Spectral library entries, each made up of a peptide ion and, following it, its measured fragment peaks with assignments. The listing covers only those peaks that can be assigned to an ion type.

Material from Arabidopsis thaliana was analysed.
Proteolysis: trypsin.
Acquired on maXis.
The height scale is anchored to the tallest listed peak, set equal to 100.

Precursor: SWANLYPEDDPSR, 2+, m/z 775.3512
BEGIN PEAKS
815.353;100 y7
978.414;37 y8
359.203;20 y3
572.283;17 b5
274.120;13 b2
459.199;12 b4
1205.544;11 y10
345.155;11 b3
1276.569;10 y11
474.228;8 y4
1091.497;8 y9
555.255;8 b5-NH3
735.345;7 b6
718.302;7 y6
442.175;6 b4-NH3
537.245;6 y9-H2O++
431.203;5 a4
299.169;4 internal ANL
END PEAKS
Match confidence: high, 99%